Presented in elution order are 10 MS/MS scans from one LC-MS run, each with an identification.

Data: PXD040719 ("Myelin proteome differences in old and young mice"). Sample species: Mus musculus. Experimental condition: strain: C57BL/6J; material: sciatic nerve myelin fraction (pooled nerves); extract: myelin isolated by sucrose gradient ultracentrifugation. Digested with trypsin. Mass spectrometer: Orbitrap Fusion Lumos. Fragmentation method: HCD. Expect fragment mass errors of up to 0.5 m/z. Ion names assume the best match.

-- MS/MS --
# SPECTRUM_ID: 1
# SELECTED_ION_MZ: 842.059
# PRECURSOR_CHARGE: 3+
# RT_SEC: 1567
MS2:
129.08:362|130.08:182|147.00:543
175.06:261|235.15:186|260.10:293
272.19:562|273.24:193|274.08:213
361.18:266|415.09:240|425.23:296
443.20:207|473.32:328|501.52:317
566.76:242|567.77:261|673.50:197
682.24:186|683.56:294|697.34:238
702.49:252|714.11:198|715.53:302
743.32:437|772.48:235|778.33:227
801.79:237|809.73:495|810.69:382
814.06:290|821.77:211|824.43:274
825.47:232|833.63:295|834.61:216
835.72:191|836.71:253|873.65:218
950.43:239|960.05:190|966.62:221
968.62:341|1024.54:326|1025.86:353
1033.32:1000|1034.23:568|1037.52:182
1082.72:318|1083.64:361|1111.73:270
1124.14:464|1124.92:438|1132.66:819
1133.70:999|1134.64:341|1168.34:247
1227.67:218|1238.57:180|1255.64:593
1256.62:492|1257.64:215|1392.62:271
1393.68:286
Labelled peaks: 147.00 y1 | 260.10 y2 | 361.18 y3 | 1132.66 y10 | 473.32 b5 | 702.49 b8 | 425.23 b9^2 | 950.43 b10 | 1037.52 b11 | 1255.64 b13 | 1392.62 b14 | 809.73 b16^2 | 968.62 b19^2 | 1033.32 b20^2 | 1082.72 b21^2 | 673.50 y6-17 | 1124.14 b22-18^2 | 129.08 a1 or y1-18 | 1256.62 b13 isotope | 1393.68 b14 isotope
Assignment: RGSGDSAAFTSMSHPEESTEVTLK
Chance of being right: 0.99
Theoretical neutral mass: 2523.1547 Da; Bond coverage: 13 of 23; Protein: AHNAK nucleoprotein 2 (Ahnak2, A0A7N9VR94); Location: 89-112; Precursor neutral mass: 2523.155 Da

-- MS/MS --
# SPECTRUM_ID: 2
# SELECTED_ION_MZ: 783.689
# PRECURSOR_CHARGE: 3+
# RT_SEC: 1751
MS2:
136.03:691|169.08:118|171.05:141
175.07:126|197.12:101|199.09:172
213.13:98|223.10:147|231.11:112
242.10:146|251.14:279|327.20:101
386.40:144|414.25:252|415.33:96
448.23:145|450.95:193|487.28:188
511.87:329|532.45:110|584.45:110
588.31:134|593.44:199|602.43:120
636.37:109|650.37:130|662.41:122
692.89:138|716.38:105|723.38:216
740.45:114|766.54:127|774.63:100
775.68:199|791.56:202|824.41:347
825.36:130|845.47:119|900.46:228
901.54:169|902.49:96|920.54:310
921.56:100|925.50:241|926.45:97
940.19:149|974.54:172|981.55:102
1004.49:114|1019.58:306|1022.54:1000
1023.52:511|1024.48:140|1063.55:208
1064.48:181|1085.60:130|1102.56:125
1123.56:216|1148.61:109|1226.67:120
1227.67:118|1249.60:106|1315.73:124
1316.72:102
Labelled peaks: 175.07 y1 | 636.37 y5 | 723.38 y6 | 824.41 y7 | 925.50 y8 | 511.87 y9^2 | 1123.56 y10 | 251.14 b2 | 414.25 b3 | 900.46 b7 | 450.95 b7^2 | 1063.55 b8 | 532.45 b8^2 | 1226.67 b9 | 1004.49 y9-18 | 716.38 y12-18^2 | 1022.54 y9 or b17^2 | 136.03 imm. Y | 415.33 b3 isotope | 825.36 y7 isotope | 901.54 b7 isotope | 926.45 y8 isotope
Assignment: LHYPIM[+15.9949]EYYTPTTSSENMR
Chance of being right: 0.99
Theoretical neutral mass: 2348.0453 Da; Bond coverage: 11 of 18; Protein: Dystrophin-related protein 2 (Drp2, Q05AA6); Location: 649-667; Precursor neutral mass: 2348.045 Da

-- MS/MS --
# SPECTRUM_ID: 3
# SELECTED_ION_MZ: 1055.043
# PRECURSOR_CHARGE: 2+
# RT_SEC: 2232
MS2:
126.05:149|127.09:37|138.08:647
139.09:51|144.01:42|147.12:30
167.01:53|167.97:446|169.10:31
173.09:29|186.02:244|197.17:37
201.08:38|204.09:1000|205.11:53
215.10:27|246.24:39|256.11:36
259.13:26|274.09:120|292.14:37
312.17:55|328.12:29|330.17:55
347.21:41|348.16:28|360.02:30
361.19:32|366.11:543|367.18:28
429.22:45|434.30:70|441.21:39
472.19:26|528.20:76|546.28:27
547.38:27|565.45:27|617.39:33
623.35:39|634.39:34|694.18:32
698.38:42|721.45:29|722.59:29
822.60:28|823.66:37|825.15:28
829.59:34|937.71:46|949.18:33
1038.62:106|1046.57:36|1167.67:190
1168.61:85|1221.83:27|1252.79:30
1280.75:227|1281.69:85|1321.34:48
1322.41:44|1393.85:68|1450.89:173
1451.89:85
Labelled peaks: 147.12 y1 | 347.21 y3 | 434.30 y4 | 547.38 y5 | 634.39 y6 | 721.45 y7 | 822.60 y8 | 937.71 y9 | 1038.62 y10 | 1167.67 y11 | 1280.75 y12 | 1393.85 y13 | 1450.89 y14 | 201.08 b2 | 330.17 b3 | 546.28 b5 | 829.59 b8 | 617.39 y6-17 | 312.17 b3-18 | 441.21 b4-18 | 698.38 b7-18 | 1168.61 y11 isotope | 1281.69 y12 isotope | 1451.89 y14 isotope
Assignment: VTEESLGLLETDTSSISSLK
Chance of being right: 0.99
Theoretical neutral mass: 2108.0736 Da; Bond coverage: 16 of 19; Protein: KN motif and ankyrin repeat domain-containing protein 4 (Kank4, Q6P9J5); Location: 330-349; Precursor neutral mass: 2108.071 Da

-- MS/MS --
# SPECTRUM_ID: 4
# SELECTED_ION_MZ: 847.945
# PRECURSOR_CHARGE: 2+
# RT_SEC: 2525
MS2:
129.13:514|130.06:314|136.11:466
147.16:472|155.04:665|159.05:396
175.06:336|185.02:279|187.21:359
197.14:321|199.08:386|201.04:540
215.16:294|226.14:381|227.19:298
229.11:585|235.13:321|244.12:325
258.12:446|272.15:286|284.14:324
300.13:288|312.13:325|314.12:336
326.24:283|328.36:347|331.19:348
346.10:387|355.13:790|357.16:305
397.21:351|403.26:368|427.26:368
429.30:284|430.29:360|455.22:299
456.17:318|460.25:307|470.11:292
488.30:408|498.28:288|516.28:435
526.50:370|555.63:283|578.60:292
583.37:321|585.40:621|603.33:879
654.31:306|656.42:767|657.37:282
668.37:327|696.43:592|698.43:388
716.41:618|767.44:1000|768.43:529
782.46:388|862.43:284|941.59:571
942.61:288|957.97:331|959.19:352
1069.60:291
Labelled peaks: 175.06 y1 | 656.42 y5 | 229.11 b2 | 696.43 b6 | 201.04 a2 | 357.16 a3 | 657.37 y5 isotope
Assignment: DIRVLVLDDTNHER
Chance of being right: 0.90
Theoretical neutral mass: 1693.8747 Da; Bond coverage: 4 of 13; Protein: 2',3'-cyclic-nucleotide 3'-phosphodiesterase (Cnp, P16330); Location: 114-127; Precursor neutral mass: 1693.875 Da

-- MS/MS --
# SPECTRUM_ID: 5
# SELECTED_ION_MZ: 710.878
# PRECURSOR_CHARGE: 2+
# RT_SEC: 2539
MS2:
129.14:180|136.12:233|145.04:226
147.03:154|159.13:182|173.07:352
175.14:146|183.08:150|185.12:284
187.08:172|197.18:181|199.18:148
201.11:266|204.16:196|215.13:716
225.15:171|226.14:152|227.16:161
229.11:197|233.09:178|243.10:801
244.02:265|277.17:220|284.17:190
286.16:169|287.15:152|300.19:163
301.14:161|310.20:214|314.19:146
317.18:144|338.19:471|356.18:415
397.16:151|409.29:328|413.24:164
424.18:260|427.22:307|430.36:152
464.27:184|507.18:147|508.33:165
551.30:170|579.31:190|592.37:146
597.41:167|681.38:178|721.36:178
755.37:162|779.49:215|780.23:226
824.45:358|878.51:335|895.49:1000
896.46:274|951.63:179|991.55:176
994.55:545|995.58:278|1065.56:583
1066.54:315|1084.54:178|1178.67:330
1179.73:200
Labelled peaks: 147.03 y1 | 204.16 y2 | 317.18 y3 | 464.27 y4 | 592.37 y5 | 721.36 y6 | 824.45 y7 | 895.49 y8 | 994.55 y9 | 1065.56 y10 | 1178.67 y11 | 243.10 b2 | 356.18 b3 | 427.22 b4 | 597.41 b6 | 129.14 y1-18 | 300.19 y3-17 | 225.15 b2-18 | 338.19 b3-18 | 409.29 b4-18 | 508.33 b5-18 | 579.31 b6-18 | 215.13 a2 | 896.46 y8 isotope | 995.58 y9 isotope | 1066.54 y10 isotope | 1179.73 y11 isotope
Assignment: ELLAVACEQFLGK
Chance of being right: 0.99
Theoretical neutral mass: 1419.7432 Da; Bond coverage: 11 of 12; Protein: Flotillin-2 (Flot2, Q60634); Location: 82-94; Precursor neutral mass: 1419.741 Da

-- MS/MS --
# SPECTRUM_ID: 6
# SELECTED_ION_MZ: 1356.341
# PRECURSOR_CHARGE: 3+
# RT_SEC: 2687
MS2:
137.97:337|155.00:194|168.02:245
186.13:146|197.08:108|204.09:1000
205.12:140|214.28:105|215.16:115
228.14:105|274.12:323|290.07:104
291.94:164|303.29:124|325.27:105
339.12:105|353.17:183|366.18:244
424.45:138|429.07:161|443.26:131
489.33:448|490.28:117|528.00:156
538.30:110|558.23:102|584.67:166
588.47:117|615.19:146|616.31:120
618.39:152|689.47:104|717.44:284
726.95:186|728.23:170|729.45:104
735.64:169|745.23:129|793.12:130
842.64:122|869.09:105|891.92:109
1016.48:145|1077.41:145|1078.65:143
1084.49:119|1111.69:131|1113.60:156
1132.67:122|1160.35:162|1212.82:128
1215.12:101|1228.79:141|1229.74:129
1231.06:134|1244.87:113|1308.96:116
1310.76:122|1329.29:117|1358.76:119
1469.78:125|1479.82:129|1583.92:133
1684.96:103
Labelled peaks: 204.09 y2 | 303.29 y3 | 588.47 y5 | 1479.82 y12 | 618.39 b5 | 717.44 b6 | 1113.60 b10 | 186.13 y2-18 | 689.47 a6 | 489.33 y4 or b4
Assignment: FVIEEVPGELMQEDLATDDVMLLDTWDQVFVWVGK
Chance of being right: 0.90
Theoretical neutral mass: 4065.9632 Da; Bond coverage: 7 of 34; Precursor neutral mass: 4066.001 Da

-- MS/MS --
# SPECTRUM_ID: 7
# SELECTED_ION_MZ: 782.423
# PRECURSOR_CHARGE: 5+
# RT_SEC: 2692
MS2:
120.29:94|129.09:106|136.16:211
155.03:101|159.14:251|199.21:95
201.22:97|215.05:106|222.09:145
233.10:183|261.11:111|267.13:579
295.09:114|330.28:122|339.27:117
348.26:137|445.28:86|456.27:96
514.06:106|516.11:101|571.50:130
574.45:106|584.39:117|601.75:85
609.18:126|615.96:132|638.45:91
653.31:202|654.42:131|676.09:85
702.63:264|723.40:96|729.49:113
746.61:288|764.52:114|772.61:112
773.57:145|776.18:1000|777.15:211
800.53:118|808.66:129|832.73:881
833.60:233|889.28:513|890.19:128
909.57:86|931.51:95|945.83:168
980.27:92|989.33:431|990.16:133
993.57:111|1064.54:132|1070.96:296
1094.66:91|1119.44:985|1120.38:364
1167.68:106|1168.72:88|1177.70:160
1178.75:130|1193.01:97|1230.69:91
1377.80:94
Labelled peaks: 201.22 y3^2 | 571.50 y9^2 | 702.63 y11^2 | 776.18 y12^2 | 832.73 y13^2 | 889.28 y14^2 | 945.83 y15^2 | 989.33 y16^2 | 1070.96 y17^2 | 1119.44 y18^2 | 746.61 y18^3 | 1193.01 y19^2 | 295.09 b2 | 676.09 b10^2 | 980.27 y16-18^2 | 267.13 a2 | 120.29 imm. F | 136.16 imm. Y | 159.14 imm. W
Assignment: MYPLKPTWWFCAFPYSLLIFVYDEVRKLIIR
Chance of being right: 0.99
Theoretical neutral mass: 3907.0762 Da; Bond coverage: 13 of 30; Protein: Sodium/potassium-transporting ATPase subunit alpha-1 (Atp1a1, Q8VDN2); Location: 980-1010; Precursor neutral mass: 3907.079 Da

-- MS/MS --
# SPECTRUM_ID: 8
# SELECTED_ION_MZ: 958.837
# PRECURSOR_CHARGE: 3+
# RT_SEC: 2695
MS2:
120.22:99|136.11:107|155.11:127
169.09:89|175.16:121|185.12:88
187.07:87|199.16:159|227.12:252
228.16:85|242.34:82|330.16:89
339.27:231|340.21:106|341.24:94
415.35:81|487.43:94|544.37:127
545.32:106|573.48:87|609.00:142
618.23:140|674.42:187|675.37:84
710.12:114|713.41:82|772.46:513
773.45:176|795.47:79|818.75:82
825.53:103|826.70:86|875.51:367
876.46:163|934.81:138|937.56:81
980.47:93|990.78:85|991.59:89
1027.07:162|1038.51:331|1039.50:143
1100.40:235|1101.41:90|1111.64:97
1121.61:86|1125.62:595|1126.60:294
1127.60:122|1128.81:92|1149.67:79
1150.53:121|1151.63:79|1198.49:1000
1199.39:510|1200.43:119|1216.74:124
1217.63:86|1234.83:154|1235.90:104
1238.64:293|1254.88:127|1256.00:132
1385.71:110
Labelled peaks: 175.16 y1 | 618.23 y6 | 675.37 y7 | 772.46 y8 | 875.51 y9 | 1038.51 y10 | 1125.62 y11 | 1238.64 y12 | 1385.71 y13 | 227.12 b2 | 544.37 b5 | 1234.83 b11 | 710.12 b13^2 | 1027.07 y20-18^2 | 1216.74 b11-18 | 991.59 b18-18^2 | 199.16 a2 | 487.43 y5 or b4 | 120.22 imm. F | 136.11 imm. Y | 773.45 y8 isotope | 876.46 y9 isotope | 1039.50 y10 isotope | 1126.60 y11 isotope | 1217.63 b11-18 isotope | 1235.90 b11 isotope
Assignment: ILIFGLFEETALAAFLSYCPGMGAALR
Chance of being right: 0.99
Theoretical neutral mass: 2873.4860 Da; Bond coverage: 13 of 26; Protein: Sodium/potassium-transporting ATPase subunit alpha-1 (Atp1a1, Q8VDN2); Location: 953-979; Precursor neutral mass: 2873.489 Da

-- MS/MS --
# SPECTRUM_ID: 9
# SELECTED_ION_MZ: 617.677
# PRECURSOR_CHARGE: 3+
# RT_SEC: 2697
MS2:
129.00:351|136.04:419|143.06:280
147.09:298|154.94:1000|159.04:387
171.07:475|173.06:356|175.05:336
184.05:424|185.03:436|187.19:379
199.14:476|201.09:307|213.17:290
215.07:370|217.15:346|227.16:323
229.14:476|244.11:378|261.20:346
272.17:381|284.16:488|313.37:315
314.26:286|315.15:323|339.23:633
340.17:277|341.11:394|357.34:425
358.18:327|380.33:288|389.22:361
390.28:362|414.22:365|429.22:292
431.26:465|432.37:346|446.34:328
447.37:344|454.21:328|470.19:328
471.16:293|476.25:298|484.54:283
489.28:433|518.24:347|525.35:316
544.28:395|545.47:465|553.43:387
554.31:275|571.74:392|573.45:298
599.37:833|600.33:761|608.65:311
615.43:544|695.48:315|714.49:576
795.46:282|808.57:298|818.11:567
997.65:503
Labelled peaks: 147.09 y1 | 284.16 y2 | 431.26 y3 | 544.28 y4 | 615.43 y5 | 714.49 y6 | 997.65 y9 | 818.11 y15^2 | 217.15 b2
Assignment: [+42.0106]-ACPLDQAIGLLVAIFHK
Chance of being right: 0.99
Theoretical neutral mass: 1850.0124 Da; Bond coverage: 8 of 16; Protein: Protein S100-A6 (S100a6, P14069); Location: 2-18; Precursor neutral mass: 1850.009 Da

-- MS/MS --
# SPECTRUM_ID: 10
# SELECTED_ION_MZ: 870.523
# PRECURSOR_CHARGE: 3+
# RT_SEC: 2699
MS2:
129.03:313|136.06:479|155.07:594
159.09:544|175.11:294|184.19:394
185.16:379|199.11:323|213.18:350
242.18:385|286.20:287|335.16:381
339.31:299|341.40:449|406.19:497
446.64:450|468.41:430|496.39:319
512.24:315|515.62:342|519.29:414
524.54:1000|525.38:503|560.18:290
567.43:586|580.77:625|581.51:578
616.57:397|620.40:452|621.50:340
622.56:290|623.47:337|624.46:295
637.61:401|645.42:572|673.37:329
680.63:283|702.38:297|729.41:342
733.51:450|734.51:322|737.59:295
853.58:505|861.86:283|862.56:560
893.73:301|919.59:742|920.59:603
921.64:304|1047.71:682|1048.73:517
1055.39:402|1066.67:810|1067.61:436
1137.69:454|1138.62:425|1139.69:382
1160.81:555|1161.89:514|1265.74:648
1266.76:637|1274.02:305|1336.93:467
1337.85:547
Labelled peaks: 335.16 y3 | 406.19 y4 | 519.29 y5 | 620.40 y6 | 733.51 y7 | 919.59 y8 | 1066.67 y9 | 1137.69 y10 | 1265.74 y12 | 155.07 b2 | 1047.71 b10 | 524.54 b10^2 | 1160.81 b11 | 637.61 b12^2 | 673.37 b13^2 | 159.09 imm. W | 1048.73 b10 isotope | 1067.61 y9 isotope | 1161.89 b11 isotope | 1266.76 y12 isotope
Assignment: GPLGVLRLLQLLAGAAFWITIATSK
Chance of being right: 0.99
Theoretical neutral mass: 2608.5469 Da; Bond coverage: 13 of 24; Protein: MARVEL domain-containing protein 1 (Marveld1, Q7TQJ1); Location: 29-53; Precursor neutral mass: 2608.547 Da